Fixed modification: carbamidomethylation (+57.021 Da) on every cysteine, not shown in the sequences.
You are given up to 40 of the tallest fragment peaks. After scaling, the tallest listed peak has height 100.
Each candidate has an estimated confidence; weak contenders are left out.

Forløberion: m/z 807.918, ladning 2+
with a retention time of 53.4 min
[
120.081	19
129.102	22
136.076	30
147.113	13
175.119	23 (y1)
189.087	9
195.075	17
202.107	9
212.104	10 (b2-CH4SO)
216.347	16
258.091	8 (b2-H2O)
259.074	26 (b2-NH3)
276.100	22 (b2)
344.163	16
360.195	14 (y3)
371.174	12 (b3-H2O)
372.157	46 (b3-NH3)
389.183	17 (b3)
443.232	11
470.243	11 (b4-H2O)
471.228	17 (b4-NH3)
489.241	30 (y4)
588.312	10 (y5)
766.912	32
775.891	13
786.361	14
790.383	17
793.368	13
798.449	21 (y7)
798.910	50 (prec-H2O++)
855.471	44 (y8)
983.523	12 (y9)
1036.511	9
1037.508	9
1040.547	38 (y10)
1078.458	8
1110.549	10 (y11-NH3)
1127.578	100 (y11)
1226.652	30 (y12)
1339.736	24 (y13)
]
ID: QM[Oxidation]LVSGQGPLVENAR, very high, 99%
Modified residues: oxidation on M2
Calculated monoisotopic mass: 1613.8195 Da
Explained intensity: 67%
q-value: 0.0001
Source protein: Haloacid dehalogenase-like hydrolase domain-containing 5 (Hdhd5, Q91WM2)
Species: Mus musculus
Residues whose order the peaks leave open: Q1-M2, P9-L10, N13-A14

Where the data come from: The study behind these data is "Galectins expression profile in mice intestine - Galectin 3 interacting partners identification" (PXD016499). The biological source of the sample is Mus musculus. Experimental condition: strain: C57BL/6; material: jejunum enterocytes. Protein cleavage by trypsin. Peptide fragmentation: HCD.